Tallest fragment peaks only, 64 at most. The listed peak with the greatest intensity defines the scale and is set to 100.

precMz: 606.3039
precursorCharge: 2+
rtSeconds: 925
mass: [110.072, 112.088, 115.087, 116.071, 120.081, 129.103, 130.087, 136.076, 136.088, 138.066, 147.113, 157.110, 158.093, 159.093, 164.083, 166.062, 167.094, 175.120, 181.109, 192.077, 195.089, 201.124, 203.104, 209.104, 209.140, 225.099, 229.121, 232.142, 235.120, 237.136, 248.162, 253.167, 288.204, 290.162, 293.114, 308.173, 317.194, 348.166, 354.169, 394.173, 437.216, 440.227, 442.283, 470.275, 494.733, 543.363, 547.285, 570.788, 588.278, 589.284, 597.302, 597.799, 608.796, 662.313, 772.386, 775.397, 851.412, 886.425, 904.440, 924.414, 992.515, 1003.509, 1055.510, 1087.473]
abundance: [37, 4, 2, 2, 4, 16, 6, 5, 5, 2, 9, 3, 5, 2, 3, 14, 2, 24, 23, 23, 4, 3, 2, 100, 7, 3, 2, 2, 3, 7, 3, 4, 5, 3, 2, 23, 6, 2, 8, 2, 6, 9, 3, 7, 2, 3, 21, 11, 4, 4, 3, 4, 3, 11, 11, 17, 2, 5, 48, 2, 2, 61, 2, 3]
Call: AHVEIDTEAAR
Estimated confidence: 99%
Not ruled out: none found
Molecular formula: C50H82N16O19; Mass error: -0.8 ppm; Backbone bonds with an ion: 8 of 10
Annotated peaks: imm H 110.072; imm R-NH3 112.088; y1-H2O 157.110; y1-NH3 158.093; y1 175.120; a2 181.109; VE-CO internal 201.124; b2 209.104; HV-CO internal 209.140; VE internal 229.121; HV internal 237.136; b3-H2O 290.162; b3 308.173; y3 317.194; b4 437.216; y5 547.285; y10 2+ 570.788; precursor-H2O 2+ 597.302; precursor-NH3 2+ 597.799; y6 662.313; y7 775.397; y8-H2O 886.425; y8 904.440; y9 1003.509

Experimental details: Protein digestion was performed with trypsin. Peptides were fragmented with HCD.